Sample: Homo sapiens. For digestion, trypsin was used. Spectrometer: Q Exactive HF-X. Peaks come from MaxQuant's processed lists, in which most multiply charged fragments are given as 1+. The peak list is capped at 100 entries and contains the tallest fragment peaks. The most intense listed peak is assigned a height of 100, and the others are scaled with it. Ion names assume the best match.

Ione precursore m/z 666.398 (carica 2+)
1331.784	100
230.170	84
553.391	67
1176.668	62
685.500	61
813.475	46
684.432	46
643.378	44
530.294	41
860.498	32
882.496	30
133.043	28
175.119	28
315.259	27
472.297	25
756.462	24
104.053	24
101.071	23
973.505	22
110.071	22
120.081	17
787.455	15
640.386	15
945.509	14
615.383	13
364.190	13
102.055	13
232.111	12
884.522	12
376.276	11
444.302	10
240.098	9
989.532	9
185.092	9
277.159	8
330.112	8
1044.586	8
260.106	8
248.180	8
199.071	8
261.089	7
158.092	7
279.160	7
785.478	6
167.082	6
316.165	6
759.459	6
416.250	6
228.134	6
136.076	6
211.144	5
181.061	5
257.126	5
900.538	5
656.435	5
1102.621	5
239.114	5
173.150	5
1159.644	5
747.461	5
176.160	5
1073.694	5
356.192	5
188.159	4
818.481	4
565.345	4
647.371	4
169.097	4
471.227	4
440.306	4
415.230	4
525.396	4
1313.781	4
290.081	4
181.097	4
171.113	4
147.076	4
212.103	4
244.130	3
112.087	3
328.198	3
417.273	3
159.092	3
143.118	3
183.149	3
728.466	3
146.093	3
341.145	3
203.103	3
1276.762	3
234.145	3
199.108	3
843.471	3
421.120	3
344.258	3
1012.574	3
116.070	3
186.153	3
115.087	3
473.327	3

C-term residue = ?
R, arginine.

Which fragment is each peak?
175.119 = y1 +R, 860.498 = y8, 989.532 = y9 +E, 472.297 = b2 +[TMT6plex]-LE, 640.386 = b4 +PA, 787.455 = b5 +F, 900.538 = b6 +L, 1044.586 = b8 +SG, 158.092 = y1-NH3, 328.198 = y3-NH3, 415.230 = y4-NH3, 843.471 = y8-NH3, 315.259 = a1, 444.302 = a2, 759.459 = a5, 1331.784 = prec, 102.055 = immonium E, 112.087 = immonium R-NH3, 120.081 = immonium F, 230.170 = tag ion

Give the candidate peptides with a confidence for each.
[TMT6plex]-LEPAFLSGLR, 99%